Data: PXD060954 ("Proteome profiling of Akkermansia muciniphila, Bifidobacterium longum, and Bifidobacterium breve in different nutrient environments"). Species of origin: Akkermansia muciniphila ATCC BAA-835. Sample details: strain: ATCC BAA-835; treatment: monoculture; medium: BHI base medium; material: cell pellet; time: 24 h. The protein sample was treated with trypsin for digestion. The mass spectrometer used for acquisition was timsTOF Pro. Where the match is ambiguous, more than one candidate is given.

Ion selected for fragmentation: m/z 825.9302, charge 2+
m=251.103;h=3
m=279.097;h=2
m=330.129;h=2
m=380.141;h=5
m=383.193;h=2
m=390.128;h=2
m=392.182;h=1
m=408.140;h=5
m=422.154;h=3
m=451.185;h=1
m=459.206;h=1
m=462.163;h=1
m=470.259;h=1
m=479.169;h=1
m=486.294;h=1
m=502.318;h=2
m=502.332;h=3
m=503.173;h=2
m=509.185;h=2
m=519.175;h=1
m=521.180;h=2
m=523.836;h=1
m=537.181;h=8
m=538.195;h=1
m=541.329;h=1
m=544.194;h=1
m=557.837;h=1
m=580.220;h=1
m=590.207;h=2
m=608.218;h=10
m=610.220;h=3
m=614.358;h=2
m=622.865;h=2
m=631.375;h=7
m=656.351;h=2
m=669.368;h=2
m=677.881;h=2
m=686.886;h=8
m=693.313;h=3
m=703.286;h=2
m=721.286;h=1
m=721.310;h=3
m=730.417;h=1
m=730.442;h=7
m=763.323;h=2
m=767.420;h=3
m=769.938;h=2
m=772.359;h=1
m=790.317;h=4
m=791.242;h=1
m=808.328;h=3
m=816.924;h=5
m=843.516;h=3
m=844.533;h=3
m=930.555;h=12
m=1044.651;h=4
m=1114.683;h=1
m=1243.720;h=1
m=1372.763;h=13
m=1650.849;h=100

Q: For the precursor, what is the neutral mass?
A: Result 1649.846 Da; calc: (m/z − 1.00728) × 2.

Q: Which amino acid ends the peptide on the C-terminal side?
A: K, that is, lysine.

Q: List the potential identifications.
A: DYEEALSLVENLKK (confidence 0.99)

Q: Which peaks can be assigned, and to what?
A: 251.103 a2, 279.097 b2, 330.129 internal EEA, 380.141 a3, 390.128 b3-H2O, 408.140 b3, 422.154 internal YEE, 502.332 y4, 509.185 a4, 519.175 b4-H2O, 537.181 b4, 557.837 y10++, 580.220 a5, 590.207 b5-H2O, 608.218 b5, 631.375 y5, 677.881 y12-H2O++, 686.886 y12++, 703.286 b6-H2O, 730.442 y6, 790.317 b7-H2O, 808.328 b7, 816.924 precursor-H2O++, 930.555 y8, 1114.683 y10, 1243.720 y11, 1372.763 y12, 1650.849 precursor

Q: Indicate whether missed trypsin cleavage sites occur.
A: Yes: after K13 (1 in all).

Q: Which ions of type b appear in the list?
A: b2, b3, b4, b5 and b7.

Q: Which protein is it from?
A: Tetratricopeptide repeat protein (Amuc_0965, B2UQR2), residues 386 to 399.

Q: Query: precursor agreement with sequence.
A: The calculated m/z is 825.9329, so the error is -3.3 ppm.